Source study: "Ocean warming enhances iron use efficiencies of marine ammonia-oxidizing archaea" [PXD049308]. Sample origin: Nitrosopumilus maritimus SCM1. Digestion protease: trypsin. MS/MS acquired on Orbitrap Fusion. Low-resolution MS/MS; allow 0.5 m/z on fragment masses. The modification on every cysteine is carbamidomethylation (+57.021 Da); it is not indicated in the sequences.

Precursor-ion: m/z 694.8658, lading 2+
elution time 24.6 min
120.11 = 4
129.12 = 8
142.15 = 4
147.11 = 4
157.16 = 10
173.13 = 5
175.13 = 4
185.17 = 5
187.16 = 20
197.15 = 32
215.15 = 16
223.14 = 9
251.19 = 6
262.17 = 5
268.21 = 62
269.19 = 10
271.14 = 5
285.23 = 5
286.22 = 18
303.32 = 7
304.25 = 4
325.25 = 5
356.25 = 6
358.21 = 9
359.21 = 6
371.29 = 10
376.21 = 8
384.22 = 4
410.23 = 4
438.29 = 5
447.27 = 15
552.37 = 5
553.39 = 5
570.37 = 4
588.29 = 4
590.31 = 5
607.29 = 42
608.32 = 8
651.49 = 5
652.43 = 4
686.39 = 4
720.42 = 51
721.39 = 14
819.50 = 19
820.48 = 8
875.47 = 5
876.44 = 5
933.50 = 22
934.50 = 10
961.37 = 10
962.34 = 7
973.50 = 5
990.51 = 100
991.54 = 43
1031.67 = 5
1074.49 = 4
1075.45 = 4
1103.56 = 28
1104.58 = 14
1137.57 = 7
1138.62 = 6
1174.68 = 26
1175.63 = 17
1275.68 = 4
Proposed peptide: LTALGNVICANDK - 99%
Modifications: only the fixed ones
Calculated mass: 1387.7129 Da
Matched intensity: 79%
Cleavages seen: 12 of 12
Source protein: Translation initiation factor 6 (eif6, A9A305)
Protein's organism: Nitrosopumilus maritimus
Stretches of unproven order: none
Fragment annotation: y9 at 990.51, b3-18 at 268.21, y6 at 720.42, y9 iso1 at 991.54, y5 at 607.29, b2-18 at 197.15, y10 at 1103.56, y11 at 1174.68, y8 at 933.50, a2 at 187.16, y7 at 819.50, b3 at 286.22, y11 iso1 at 1175.63, b2 at 215.15, y4 at 447.27, y10 iso1 at 1104.58, y6 iso1 at 721.39, a4 at 371.29, y8 iso1 at 934.50, y3-18 at 358.21, y3 at 376.21, y7 iso1 at 820.48, y5 iso1 at 608.32, y1-18 at 129.12, b6-17 at 553.39, b7-18 at 651.49, y9-17 at 973.50, b5-18 at 438.29, y5-17 at 590.31, y2 at 262.17, b6 at 570.37, y1 at 147.11, y12 at 1275.68, y7^2+ at 410.23